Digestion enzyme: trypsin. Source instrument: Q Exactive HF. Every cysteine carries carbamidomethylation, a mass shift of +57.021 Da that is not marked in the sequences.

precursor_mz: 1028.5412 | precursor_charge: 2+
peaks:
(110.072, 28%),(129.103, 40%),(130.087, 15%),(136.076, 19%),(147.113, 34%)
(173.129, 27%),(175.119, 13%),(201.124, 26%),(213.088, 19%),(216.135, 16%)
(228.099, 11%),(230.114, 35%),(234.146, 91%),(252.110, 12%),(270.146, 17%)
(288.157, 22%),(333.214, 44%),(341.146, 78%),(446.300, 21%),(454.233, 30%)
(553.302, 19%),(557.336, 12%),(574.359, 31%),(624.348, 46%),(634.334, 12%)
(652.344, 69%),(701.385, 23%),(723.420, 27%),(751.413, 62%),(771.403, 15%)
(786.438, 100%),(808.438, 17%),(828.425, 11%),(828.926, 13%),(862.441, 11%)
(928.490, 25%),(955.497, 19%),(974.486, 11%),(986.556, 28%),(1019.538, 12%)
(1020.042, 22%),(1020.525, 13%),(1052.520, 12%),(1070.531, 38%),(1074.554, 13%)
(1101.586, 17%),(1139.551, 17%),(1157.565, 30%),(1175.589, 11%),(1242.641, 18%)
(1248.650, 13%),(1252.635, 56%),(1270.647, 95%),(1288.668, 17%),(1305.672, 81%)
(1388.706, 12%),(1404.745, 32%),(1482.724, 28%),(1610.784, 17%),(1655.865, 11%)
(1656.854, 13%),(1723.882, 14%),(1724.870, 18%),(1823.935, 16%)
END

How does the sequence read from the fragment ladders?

The precursor appears at m/z 1028.5412 with charge 2+; its neutral mass is 2055.068 Da.

The y ladder begins at 19.018 (water plus a proton) and is read from the C-terminus:
y1 147.113: +128.095 = K
y2 234.146: +87.033 = S
y3 333.214: +99.068 = V
y4 446.300: +113.086 = L/I
y5 574.359: +128.059 = Q
y7 786.438: +212.079 = a gap that fits D + P (order open)
y9 986.556: +200.118 = a gap that fits L/I + S, or T + V (order open)
y10 1101.586: +115.030 = D
y11 1248.650: +147.064 = F
y12 1305.672: +57.022 = G
y13 1404.745: +99.073 = V
End of the y ladder to MH+: 651.33 = an open gap

The b-ion series, read from the N-terminus, with a start of 1.007 (one proton):
b2 201.124: +200.117 = a gap that fits L/I + S, or T + V (order open)
b3 288.157: +87.033 = S
b 652.344: +364.187 = an open gap
b 751.413: +99.069 = V
b 808.438: +57.025 = G
b 955.497: +147.059 = F
b 1070.531: +115.034 = D
b 1157.565: +87.034 = S
b 1270.647: +113.082 = L/I
b 1482.724: +212.077 = a gap that fits D + P (order open)
b 1610.784: +128.060 = Q
b 1723.882: +113.098 = L/I
Whole peptide (MH+, less water) minus the last b ion: 314.18 = a gap that fits K + W (order open)

Partial sequence: [gap 200.117]S[gap 364.187]VGFDSL[gap 212.077]QLVSK. Any L could be I.

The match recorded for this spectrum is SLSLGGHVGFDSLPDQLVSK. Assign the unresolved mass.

The gap of 200.117 is SL, calculated 200.116.
The gap of 364.187 is LGGH, calculated 364.186.
The gap of 212.077 is PD, calculated 212.080.
Calculated mass 2055.064 Da; observed 2055.068 Da.

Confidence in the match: 99%
Labelled peaks: 110.07 is immonium H, 129.10 is y1-H2O, 130.09 is y1-NH3, 147.11 is y1, 173.13 is a2, 201.12 is b2, 213.09 is int. PD, 216.14 is y2-H2O, 234.15 is y2, 252.11 is int. GGH, 270.15 is b3-H2O, 288.16 is b3, 333.21 is y3, 341.15 is int. PDQ, 446.30 is y4, 454.23 is int. LPDQ, 553.30 is int. PDQLV, 557.34 is y5-NH3, 574.36 is y5, 624.35 is a7, 634.33 is b7-H2O, 652.34 is b7, 723.42 is a8, 751.41 is b8, 771.40 is y14^2, 786.44 is y7, 808.44 is b9, 828.43 is y16^2, 828.93 is y16^2 iso1, 862.44 is b17^2, 928.49 is y18^2, 955.50 is b10, 986.56 is y9, 1019.54 is precursor-H2O^2, 1020.04 is precursor-H2O^2 iso1, 1052.52 is b11-H2O, 1070.53 is b11, 1101.59 is y10, 1139.55 is b12-H2O, 1157.57 is b12, 1248.65 is y11, 1252.64 is b13-H2O, 1270.65 is b13, 1305.67 is y12, 1404.75 is y13, 1482.72 is b15, 1610.78 is b16, 1723.88 is b17